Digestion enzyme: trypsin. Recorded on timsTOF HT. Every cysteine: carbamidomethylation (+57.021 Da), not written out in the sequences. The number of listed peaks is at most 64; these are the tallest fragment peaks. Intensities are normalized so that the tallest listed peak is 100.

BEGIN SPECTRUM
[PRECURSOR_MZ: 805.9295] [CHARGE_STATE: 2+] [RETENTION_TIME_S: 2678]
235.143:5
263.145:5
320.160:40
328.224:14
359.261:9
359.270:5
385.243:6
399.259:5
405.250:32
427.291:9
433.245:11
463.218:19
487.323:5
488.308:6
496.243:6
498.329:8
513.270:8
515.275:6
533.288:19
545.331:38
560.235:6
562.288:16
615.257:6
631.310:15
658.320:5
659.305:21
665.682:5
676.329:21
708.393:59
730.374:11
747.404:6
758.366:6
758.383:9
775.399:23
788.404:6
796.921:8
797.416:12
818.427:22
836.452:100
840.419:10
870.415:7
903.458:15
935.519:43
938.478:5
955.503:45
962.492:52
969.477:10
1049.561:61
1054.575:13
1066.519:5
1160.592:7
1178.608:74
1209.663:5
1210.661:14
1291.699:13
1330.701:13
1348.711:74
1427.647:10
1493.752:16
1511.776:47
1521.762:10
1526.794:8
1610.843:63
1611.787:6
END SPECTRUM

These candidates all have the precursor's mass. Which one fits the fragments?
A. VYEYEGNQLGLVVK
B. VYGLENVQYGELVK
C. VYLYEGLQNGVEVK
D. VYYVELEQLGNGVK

Select B (VYGLENVQYGELVK). Matches among the b and y ions: 2 for A, 18 for B, 2 for C and 2 for D.

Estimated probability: 0.99
Fragment assignments: 359.261 y3, 488.308 y4, 545.331 y5, 708.393 y6, 836.452 y7, 935.519 y8, 1049.561 y9, 1178.608 y10, 1291.699 y11, 1348.711 y12, 1511.776 y13, 320.160 b3, 433.245 b4, 562.288 b5, 676.329 b6, 775.399 b7, 903.458 b8, 1066.519 b9, 1160.592 y10-H2O, 1330.701 y12-H2O, 1493.752 y13-H2O, 658.320 b6-H2O, 659.305 b6-NH3, 758.366 b7-NH3, 235.143 a2, 405.250 a4, 747.404 a7, 796.921 precursor-H2O++, 797.416 precursor-NH3++, 1610.843 precursor, 463.218 internal YGLE